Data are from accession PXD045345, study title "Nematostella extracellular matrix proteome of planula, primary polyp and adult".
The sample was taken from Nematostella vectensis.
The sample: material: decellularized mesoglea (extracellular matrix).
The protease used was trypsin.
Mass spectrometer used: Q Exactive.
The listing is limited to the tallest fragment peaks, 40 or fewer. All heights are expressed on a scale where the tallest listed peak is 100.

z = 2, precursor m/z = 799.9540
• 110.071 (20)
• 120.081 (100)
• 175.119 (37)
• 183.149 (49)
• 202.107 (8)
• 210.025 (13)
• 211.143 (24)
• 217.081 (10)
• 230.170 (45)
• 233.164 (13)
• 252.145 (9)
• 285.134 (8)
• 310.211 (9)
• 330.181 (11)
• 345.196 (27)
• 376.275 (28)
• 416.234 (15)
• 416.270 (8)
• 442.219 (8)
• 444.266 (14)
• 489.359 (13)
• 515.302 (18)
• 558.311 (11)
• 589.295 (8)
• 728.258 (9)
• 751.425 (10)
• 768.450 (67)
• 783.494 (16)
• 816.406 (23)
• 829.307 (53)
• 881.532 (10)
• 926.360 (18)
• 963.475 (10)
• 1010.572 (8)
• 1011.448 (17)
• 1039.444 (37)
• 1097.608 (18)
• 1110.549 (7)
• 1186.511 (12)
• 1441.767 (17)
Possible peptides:
#1 [TMT6plex]-DVAWDFFLK[TMT6plex]: almost certain, 99%
PTMs: a TMT 6/10/11-plex tag on the N-terminus and a TMT 6/10/11-plex tag on K9 | Chemical formula: C73[13C]8H117N13[15N]2O18 | Calculated monoisotopic mass: 1597.8910 Da | Bond coverage: 7 of 8 | Observed mass: 1597.893 Da | Order not shown by the fragments: W4-D5
Assigned peaks: 120.081 F immonium, 230.170 cleaved tag, 345.196 b1, 376.275 y1, 416.270 a2, 444.266 b2, 489.359 y2, 515.302 b3, 783.494 y4, 816.406 b5, 963.475 b6, 1110.549 b7